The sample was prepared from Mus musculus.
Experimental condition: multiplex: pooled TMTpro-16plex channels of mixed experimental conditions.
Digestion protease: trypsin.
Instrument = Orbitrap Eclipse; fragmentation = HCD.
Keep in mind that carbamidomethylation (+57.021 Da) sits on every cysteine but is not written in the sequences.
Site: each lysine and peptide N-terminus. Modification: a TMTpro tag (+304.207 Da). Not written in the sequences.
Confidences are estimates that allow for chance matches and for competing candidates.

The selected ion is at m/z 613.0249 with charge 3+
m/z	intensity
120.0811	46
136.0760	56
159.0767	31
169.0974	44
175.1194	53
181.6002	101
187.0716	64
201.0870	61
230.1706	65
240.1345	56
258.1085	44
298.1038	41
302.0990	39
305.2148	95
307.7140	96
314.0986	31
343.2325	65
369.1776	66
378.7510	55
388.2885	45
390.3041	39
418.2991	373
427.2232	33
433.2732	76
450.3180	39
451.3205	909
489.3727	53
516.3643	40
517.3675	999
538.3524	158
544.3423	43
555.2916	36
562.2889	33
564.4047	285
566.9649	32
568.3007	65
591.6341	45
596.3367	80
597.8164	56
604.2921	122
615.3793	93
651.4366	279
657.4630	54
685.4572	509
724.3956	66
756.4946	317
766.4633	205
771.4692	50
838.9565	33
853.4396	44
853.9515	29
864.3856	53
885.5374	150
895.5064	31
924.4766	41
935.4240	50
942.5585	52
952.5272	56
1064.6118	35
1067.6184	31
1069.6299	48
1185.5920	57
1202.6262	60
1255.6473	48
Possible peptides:
#1 LVPAAEGEDSLK 0.99
PTMs: only the fixed ones; Chemical formula: C69[13C]14H139N15[15N]4O26; Calculated mass: 1836.0490 Da; Mass error: +2.1 ppm; Bond coverage: 10 of 11; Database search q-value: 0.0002; Species: Mus musculus; Measured neutral mass: 1836.053 Da; Specificity: one end was not made by the enzyme
Peak annotations:
159.0767 → EG-CO internal
169.0974 → PA internal
187.0716 → EG internal
201.0870 → AE internal
240.1345 → PAA internal
258.1085 → AEG internal
302.0990 → GED internal
305.2148 → cleaved tag
369.1776 → PAAE internal
390.3041 → a1
418.2991 → b1
451.3205 → y1
489.3727 → a2
517.3675 → b2
564.4047 → y2
651.4366 → y3
657.4630 → a4
685.4572 → b4
756.4946 → b5
766.4633 → y4
885.5374 → b6
895.5064 → y5
942.5585 → b7
952.5272 → y6
1255.6473 → b10-H2O